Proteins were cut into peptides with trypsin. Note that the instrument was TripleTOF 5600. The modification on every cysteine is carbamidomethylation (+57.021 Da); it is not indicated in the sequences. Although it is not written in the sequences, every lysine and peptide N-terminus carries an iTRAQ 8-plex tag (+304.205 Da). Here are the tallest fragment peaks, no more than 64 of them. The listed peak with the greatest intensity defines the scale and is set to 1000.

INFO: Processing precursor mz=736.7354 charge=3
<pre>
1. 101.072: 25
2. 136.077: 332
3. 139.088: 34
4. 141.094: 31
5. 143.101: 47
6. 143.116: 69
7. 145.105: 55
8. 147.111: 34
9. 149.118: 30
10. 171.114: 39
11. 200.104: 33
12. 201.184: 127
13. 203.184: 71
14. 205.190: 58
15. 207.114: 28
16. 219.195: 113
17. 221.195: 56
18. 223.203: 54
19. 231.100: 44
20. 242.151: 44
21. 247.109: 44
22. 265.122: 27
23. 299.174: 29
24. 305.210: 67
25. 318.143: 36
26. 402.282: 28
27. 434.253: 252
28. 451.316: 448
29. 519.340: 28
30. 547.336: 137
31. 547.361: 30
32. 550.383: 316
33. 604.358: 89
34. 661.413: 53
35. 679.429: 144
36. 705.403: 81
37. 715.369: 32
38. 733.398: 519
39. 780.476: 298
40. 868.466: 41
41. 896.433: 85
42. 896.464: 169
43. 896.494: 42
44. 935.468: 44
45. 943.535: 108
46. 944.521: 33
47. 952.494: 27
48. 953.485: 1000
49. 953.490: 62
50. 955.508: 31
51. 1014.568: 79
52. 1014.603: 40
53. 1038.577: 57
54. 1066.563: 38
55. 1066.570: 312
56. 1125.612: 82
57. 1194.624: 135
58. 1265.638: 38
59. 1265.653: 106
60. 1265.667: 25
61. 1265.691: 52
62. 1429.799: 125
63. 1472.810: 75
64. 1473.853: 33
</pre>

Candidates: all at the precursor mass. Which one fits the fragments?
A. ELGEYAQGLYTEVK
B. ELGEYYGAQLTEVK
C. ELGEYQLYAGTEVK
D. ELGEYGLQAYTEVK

D. The b and y ion matches total 11 for A, 9 for B, 9 for C and 15 for D.

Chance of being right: 99%
Assigned peaks: imm Q 101.072; imm Y 136.077; QA internal 200.104; LQ internal 242.151; intact tag 305.210; b1 434.253; y1 451.316; a2 519.340; b2 547.336; y2 550.383; b3 604.358; y3-H2O 661.413; y3 679.429; a4 705.403; b4 733.398; y4 780.476; a5 868.466; b5 896.464; b6-H2O 935.468; y5 943.535; b6 953.490; y6 1014.568; a7 1038.577; b7 1066.570; y7-NH3 1125.612; b8 1194.624; b9 1265.667